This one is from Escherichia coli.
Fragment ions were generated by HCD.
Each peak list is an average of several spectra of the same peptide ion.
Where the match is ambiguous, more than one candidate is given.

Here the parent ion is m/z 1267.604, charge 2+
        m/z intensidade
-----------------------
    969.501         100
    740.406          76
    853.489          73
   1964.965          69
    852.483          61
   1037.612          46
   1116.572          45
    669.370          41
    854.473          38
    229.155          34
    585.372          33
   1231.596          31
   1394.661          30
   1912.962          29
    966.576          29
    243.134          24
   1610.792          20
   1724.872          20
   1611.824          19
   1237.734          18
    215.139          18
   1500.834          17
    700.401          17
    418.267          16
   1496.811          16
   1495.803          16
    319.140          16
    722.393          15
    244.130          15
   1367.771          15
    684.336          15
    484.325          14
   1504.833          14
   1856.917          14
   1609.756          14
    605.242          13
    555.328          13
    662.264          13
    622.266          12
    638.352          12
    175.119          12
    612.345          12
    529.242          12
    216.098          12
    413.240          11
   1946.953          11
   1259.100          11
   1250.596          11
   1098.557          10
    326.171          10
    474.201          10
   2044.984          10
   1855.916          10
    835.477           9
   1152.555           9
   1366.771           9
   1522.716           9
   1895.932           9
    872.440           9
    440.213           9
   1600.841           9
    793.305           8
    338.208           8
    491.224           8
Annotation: 418.267 -> y4, 555.328 -> y5 +H, 612.345 -> y6 +G, 669.370 -> y7 +G, 740.406 -> y8 +A, 853.489 -> y9 +I, 966.576 -> y10 +L, 1037.612 -> y11 +A, 1237.734 -> y13 +TV, 1366.771 -> y14 +E, 1495.803 -> y15 +E, 1724.872 -> y17 +ND, 1855.916 -> y18 +M, 1912.962 -> y19 +G, 491.224 -> b5, 622.266 -> b6 +M, 722.393 -> y8-H2O, 835.477 -> y9-H2O, 1895.932 -> y19-NH3, 474.201 -> b5-NH3, 605.242 -> b6-NH3, 662.264 -> b7-NH3, 793.305 -> b8-NH3, 1259.100 -> p-NH3^2+, 319.140 -> FGN internal, 1367.771 -> y14 isotope, 1496.811 -> y15 isotope, 1856.917 -> y18 isotope
Putative peptide: ATFGNMGMNDEETVALIAGGHTLGK
Confidence: 0.99
Chemical formula: C107H172N30O37S2; Monoisotopic mass: 2533.1941 Da; Intensity explained: 42%; From protein: Catalase-peroxidase (katG, P13029); Location: 247-271; Stretches of unproven order: A1-N5, N9-D10, T13-V14, T22-K25